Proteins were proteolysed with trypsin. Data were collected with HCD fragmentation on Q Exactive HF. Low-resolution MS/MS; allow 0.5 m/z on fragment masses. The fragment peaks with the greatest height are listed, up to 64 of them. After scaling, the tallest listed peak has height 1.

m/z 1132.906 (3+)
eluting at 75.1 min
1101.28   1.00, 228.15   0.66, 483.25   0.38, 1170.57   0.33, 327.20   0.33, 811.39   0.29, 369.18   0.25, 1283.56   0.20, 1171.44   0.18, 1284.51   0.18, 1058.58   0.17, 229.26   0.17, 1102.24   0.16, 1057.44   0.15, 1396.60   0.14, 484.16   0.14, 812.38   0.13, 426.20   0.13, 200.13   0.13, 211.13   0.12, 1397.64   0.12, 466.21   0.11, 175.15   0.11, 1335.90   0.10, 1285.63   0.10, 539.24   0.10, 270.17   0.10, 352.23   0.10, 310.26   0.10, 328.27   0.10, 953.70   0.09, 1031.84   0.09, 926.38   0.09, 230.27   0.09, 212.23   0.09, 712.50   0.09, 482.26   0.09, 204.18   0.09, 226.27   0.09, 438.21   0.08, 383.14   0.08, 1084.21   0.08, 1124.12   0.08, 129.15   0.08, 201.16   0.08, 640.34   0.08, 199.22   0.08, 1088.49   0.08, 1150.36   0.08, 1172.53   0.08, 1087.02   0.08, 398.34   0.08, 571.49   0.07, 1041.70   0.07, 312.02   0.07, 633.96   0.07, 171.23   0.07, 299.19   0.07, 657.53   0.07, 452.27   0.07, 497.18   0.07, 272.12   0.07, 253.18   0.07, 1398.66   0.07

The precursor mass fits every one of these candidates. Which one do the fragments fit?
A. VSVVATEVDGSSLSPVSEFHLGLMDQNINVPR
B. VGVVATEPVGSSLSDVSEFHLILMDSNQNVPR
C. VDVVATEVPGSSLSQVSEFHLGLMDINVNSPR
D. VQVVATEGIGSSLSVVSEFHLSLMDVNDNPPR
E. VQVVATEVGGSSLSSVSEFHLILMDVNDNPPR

E fits best.

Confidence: 0.99
Fragment annotation: 175.15 -> y(1)+, 272.12 -> y(2)+, 369.18 -> y(3)+, 483.25 -> y(4)+, 811.39 -> y(7)+, 926.38 -> y(8)+, 1057.44 -> y(9)+, 1170.57 -> y(10)+, 1283.56 -> y(11)+, 1396.60 -> y(12)+, 1335.90 -> y(25)++, 228.15 -> b(2)+, 327.20 -> b(3)+, 426.20 -> b(4)+, 497.18 -> b(5)+, 352.23 -> y(3)-NH3+, 466.21 -> y(4)-NH3+, 211.13 -> b(2)-NH3+, 200.13 -> a(2)+, 299.19 -> a(3)+, 398.34 -> a(4)+, 484.16 -> y(4)+ M+1, 812.38 -> y(7)+ M+1, 1171.44 -> y(10)+ M+1, 1284.51 -> y(11)+ M+1, 1397.64 -> y(12)+ M+1